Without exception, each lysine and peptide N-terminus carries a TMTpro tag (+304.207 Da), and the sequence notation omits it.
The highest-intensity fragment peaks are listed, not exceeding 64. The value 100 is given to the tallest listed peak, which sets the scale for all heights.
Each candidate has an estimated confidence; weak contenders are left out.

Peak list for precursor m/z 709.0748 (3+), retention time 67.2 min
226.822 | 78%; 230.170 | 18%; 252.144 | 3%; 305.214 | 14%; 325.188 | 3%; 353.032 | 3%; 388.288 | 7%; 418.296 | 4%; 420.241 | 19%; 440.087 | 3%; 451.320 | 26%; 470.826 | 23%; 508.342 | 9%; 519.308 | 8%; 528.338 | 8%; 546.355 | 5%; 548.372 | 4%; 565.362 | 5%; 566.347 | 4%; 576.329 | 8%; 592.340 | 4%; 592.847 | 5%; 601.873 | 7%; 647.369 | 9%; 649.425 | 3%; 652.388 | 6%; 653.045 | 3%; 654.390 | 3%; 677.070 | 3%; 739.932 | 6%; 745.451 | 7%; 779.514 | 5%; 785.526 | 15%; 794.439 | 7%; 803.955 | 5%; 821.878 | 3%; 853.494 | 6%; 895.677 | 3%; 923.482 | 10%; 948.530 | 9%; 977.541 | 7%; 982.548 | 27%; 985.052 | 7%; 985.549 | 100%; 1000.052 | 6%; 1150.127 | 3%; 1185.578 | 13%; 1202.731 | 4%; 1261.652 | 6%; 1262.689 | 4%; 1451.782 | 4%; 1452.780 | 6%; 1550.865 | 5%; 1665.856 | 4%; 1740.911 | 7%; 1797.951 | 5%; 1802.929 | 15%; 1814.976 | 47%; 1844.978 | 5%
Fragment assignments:
ion	m/z
cleaved tag	305.214
b1+	420.241
y1+	451.320
y3++	470.826
y2+	508.342
b2+	519.308
y4++	528.338
b3+	576.329
y5++	601.873
b4+	647.369
y7++	739.932
b5+	794.439
y9++	803.955
y10++	853.494
b6+	923.482
b8+	1185.578
y5+	1202.731
Proposed peptide: DVGAFEFDKGK
Probability: 0.99
Chemical formula: C79[13C]21H156N16[15N]6O27 | Calculated monoisotopic mass: 2124.2037 Da | Precursor error: -0.5 ppm | Backbone bonds with an ion: 10 of 10 | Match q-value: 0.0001 | Neutral mass: 2124.203 Da | Stretches of unproven order: none

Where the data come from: The protease used was trypsin. Instrument = Orbitrap Fusion Lumos.